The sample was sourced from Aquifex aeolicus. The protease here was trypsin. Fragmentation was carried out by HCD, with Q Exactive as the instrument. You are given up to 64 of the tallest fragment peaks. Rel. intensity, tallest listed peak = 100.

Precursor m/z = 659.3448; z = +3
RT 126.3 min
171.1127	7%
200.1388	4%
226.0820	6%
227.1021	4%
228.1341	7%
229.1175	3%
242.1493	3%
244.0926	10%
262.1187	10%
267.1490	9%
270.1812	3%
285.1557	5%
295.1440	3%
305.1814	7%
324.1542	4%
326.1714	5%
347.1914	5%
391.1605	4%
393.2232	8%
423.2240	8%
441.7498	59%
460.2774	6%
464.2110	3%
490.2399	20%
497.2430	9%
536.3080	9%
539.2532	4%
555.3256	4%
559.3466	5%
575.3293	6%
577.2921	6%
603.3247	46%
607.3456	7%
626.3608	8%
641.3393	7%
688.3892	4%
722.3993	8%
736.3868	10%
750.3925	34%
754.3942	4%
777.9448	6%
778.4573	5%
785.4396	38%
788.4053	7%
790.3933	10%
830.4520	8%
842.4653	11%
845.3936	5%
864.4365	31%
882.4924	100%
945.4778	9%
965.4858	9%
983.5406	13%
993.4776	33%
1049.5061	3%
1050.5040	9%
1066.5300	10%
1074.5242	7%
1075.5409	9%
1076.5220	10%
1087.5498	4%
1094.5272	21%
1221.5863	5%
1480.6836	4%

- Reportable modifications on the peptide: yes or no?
  The answer is no.

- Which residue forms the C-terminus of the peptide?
  Lysine (K).

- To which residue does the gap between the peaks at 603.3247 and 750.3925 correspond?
  The separation is 147.0678, consistent with phenylalanine (F) at residue mass 147.0684.

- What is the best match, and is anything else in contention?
  RGFEIFNETPPEVIAEK (99%)

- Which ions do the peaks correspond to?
  NE-H2O internal = 226.0820; PE internal = 227.1021; EV internal = 229.1175; NE internal = 244.0926; FN internal = 262.1187; PPE internal = 324.1542; PEV internal = 326.1714; y3 = 347.1914; FNE internal = 391.1605; y7^2 = 393.2232; PPEV internal = 423.2240; y8^2 = 441.7498; y4 = 460.2774; b4 = 490.2399; b8^2 = 497.2430; PPEVI internal = 536.3080; b9-NH3^2 = 539.2532; y5 = 559.3466; a5 = 575.3293; b5 = 603.3247; PPEVIA internal = 607.3456; y6 = 688.3892; a6 = 722.3993; b6 = 750.3925; y7 = 785.4396; b7 = 864.4365; y8 = 882.4924; a8 = 965.4858; y9 = 983.5406; b8 = 993.4776; a9 = 1066.5300; b9-H2O = 1076.5220; b9 = 1094.5272
Looks chimeric with: LGVQVEEFEDGFAIHGTK (3+), giving b2 = 171.1127; b3 = 270.1812; y3 = 305.1814; y5 = 555.3256; y6 = 626.3608; y8 = 830.4520; y9 = 945.4778; y10 = 1074.5242; y11 = 1221.5863